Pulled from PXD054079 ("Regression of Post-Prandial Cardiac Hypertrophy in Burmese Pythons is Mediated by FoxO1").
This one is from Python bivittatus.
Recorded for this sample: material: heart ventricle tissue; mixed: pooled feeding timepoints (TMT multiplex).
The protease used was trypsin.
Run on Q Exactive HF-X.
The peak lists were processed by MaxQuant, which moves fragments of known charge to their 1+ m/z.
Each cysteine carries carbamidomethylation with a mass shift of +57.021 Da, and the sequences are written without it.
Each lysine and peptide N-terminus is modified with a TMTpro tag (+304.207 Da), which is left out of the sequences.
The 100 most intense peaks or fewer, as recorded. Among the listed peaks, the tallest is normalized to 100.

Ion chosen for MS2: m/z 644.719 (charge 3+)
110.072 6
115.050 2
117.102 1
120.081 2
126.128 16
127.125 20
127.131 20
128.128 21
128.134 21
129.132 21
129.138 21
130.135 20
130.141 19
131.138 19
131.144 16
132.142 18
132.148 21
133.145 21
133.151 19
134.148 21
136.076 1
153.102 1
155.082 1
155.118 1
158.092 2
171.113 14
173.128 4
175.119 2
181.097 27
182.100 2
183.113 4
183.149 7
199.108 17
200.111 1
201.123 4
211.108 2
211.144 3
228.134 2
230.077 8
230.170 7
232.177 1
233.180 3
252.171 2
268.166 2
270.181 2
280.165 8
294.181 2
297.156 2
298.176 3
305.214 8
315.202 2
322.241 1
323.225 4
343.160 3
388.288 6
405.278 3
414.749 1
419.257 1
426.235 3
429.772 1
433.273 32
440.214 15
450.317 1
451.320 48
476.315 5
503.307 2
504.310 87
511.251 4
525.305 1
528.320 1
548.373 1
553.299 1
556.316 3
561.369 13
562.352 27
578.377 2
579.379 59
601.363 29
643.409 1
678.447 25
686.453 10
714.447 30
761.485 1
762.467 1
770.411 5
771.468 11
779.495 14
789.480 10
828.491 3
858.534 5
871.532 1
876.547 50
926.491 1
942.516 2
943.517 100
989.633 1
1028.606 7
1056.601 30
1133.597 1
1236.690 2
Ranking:
#1 QAPIGGDLPTVQK 0.99
PTMs: only the fixed ones
Formula: C74[13C]14H148N18[15N]4O25
Explained intensity: 92%
Bonds covered: 12 of 12
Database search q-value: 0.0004
Protein: Dystrophin-like (LOC103067136, A0A9F2RDY5)
Observed mass: 1931.135 Da
Annotation: 115.050 [GG internal], 126.128 [tag reporter], 127.125 [tag reporter], 127.131 [tag reporter], 128.128 [tag reporter], 128.134 [tag reporter], 129.132 [tag reporter], 129.138 [tag reporter], 130.135 [tag reporter], 130.141 [tag reporter], 131.138 [tag reporter], 131.144 [tag reporter], 132.142 [tag reporter], 132.148 [tag reporter], 133.145 [tag reporter], 133.151 [tag reporter], 134.148 [tag reporter], 171.113 [IG internal], 173.128 [TV-CO internal], 181.097 [PT-H2O internal], 182.100 [PT-H2O internal isotope], 183.113 [TV-H2O internal], 183.149 [PI-CO internal], 199.108 [PT internal], 200.111 [PT internal isotope], 201.123 [TV internal], 211.144 [PI internal], 228.134 [VQ internal], 230.077 [GGD internal], 268.166 [PIG internal], 280.165 [PTV-H2O internal], 298.176 [PTV internal], 305.214 [intact tag], 343.160 [IGGD internal], 405.278 [a1+], 426.235 [PTVQ internal], 429.772 [y5-H2O++], 433.273 [b1+], 440.214 [PIGGD internal], 451.320 [y1+], 476.315 [a2+], 504.310 [b2+], 553.299 [PIGGDL internal], 561.369 [y2-H2O+], 562.352 [y2-NH3+], 579.379 [y2+], 601.363 [b3+], 678.447 [y3+], 686.453 [a4+], 714.447 [b4+], 761.485 [y4-H2O+], 762.467 [y4-NH3+], 771.468 [b5+], 779.495 [y4+], 828.491 [b6+], 858.534 [y5-H2O+], 876.547 [y5+], 926.491 [b7-NH3+], 943.517 [b7+], 989.633 [y6+], 1028.606 [a8+], 1056.601 [b8+], 1236.690 [b10-H2O+]